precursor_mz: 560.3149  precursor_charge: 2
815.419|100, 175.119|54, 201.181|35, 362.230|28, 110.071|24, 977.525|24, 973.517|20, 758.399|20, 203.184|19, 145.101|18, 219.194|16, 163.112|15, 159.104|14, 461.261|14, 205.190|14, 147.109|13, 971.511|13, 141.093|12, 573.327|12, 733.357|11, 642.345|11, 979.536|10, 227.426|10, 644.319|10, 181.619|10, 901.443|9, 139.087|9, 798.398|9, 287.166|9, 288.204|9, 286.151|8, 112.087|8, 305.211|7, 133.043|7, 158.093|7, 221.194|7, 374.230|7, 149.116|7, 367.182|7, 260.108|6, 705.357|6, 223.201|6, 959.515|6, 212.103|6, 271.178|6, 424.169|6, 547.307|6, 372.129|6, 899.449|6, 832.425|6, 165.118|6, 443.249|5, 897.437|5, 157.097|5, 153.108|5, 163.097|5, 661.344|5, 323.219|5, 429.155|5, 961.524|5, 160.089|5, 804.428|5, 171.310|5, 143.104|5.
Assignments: y1 at 175.12, y2 at 288.20, y4 at 547.31, y5 at 661.34, y6 at 758.40, b1 at 362.23, b3 at 573.33, b4 at 733.36, b5 at 832.43, y1-NH3 at 158.09, y2-NH3 at 271.18, y5-NH3 at 644.32, a5 at 804.43, imm R-NH3 at 112.09, imm C(cam) at 133.04, intact tag at 305.21
First choice: [iTRAQ8plex]-GPNC[Carbamidomethyl]VIR - 99%
PTMs: an iTRAQ 8-plex tag on the N-terminus and carbamidomethylation on C4
Molecular formula: C40[13C]7H82N15[15N]O13S
Explained intensity: 26%
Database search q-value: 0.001
Neutral mass: 1118.615 Da

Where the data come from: This one is from Capra hircus. Recorded for this sample: strain: Anhui white goat; material: ovary; itraq mix: prepubertal and pubertal ovaries. The proteins were cleaved with trypsin. Run on Q Exactive HF.